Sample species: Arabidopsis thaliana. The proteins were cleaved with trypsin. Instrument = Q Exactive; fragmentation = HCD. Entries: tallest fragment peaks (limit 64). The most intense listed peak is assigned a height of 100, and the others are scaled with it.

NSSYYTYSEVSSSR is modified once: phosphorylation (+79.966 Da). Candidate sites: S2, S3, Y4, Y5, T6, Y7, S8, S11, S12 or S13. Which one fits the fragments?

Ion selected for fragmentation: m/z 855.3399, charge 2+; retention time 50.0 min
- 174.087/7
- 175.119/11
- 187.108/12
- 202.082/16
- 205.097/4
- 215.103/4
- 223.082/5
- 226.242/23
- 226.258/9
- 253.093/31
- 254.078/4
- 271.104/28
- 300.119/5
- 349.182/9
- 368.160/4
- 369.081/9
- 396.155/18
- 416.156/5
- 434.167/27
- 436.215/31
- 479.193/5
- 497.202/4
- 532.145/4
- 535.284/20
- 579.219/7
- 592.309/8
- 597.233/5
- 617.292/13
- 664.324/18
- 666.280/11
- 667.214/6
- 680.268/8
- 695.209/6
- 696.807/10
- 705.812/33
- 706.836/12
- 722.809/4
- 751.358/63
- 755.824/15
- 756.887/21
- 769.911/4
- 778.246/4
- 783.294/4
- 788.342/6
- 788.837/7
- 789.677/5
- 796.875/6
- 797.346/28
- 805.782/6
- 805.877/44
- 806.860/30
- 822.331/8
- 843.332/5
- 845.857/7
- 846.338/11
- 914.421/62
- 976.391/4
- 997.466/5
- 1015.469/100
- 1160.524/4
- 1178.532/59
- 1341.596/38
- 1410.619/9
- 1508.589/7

Position of the modification: S3. Written out: NSS[Phospho]YYTYSEVSSSR. The observation of b2 at 202.082 and y12 at 1508.589 is consistent with S3 and inconsistent with S2. There is a fit between b3 at 369.081 and y11 at 1341.596 and S3, and none between b3 at 369.081 and y11 at 1341.596 and Y4. A fit to b3 at 369.081, y10 at 1178.532 and y11 at 1341.596 is obtained with S3 and not with Y5.

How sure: 99%
Explained peaks:
a2 174.09
y1 175.12
internal-VS 187.11
b2 202.08
b3-H3PO4 271.10
y3 349.18
b3 369.08
b4-H3PO4 434.17
y4 436.22
b4 532.15
y5 535.28
b5-H3PO4 597.23
y6 664.32
a5 667.21
b5 695.21
y12-H3PO4^2 705.81
y7 751.36
b6-H2O 778.25
precursor-H2O^2 846.34
y8 914.42
y9-H2O 997.47
y9 1015.47
y10-H2O 1160.52
y10 1178.53
y11 1341.60
y12-H3PO4 1410.62
y12 1508.59